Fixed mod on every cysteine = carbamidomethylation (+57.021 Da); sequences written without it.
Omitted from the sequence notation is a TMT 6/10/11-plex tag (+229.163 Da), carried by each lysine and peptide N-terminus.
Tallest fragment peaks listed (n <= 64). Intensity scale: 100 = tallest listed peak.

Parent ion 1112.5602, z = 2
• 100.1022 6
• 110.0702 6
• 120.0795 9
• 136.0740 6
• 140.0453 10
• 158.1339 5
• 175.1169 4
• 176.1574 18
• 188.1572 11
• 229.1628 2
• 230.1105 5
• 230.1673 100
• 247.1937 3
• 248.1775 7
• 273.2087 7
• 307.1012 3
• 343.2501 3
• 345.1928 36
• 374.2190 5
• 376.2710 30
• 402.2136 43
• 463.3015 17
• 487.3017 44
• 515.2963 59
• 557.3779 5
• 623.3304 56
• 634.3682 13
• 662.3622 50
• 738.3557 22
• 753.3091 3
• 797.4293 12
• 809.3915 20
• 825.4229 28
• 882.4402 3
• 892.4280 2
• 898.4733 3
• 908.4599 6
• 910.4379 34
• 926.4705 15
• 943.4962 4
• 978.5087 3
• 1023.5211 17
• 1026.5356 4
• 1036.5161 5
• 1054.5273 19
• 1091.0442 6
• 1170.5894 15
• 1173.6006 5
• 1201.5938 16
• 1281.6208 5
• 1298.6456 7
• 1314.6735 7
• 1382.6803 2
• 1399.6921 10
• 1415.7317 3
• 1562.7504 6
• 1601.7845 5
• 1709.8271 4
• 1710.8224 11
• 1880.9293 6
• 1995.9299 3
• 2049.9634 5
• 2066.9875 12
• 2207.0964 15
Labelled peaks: 376.2710 y1 +K | 463.3015 y2 +S | 623.3304 y3 +C | 738.3557 y4 +D | 809.3915 y5 +A | 910.4379 y6 +T | 1023.5211 y7 +I | 1170.5894 y8 +F | 1298.6456 y9 +Q | 1399.6921 y10 +T | 1562.7504 y11 +Y | 1709.8271 y12 +F | 345.1928 b1 +D | 402.2136 b2 +G | 515.2963 b3 +I | 662.3622 b4 +F | 825.4229 b5 +Y | 926.4705 b6 +T | 1054.5273 b7 +Q | 1201.5938 b8 +F | 1314.6735 b9 +I | 1415.7317 b10 +T | 1601.7845 b12 +AD | 892.4280 y6-H2O | 1281.6208 y9-NH3 | 908.4599 b6-H2O | 1036.5161 b7-H2O | 374.2190 a2 | 487.3017 a3 | 634.3682 a4 | 797.4293 a5 | 898.4733 a6 | 1026.5356 a7 | 1173.6006 a8 | 230.1105 internal TQ | 120.0795 immonium F | 136.0740 immonium Y | 230.1673 tag ion
Candidate peptides:
#1 DGIFYTQFITADCSK	99%
Mods: only the fixed ones | Molecular formula: C95[13C]8H156N20[15N]2O30S | Calculated mass: 2223.1288 Da | Precursor mass error: -10.3 ppm | Matched intensity: 82% | Bond coverage: 14 of 14 | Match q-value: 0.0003 | Protein match: mRNA (guanine-N(7))-methyltransferase (NEMVEDRAFT_v1g12461, A7S6Z4) | Residues: 108-122 | Species: Nematostella vectensis | Observed mass: 2223.106 Da

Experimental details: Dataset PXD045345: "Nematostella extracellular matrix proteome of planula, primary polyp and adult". The sample derives from Nematostella vectensis. Sample conditions: material: decellularized mesoglea (extracellular matrix). The proteins were cleaved with trypsin. Acquisition instrument: Q Exactive.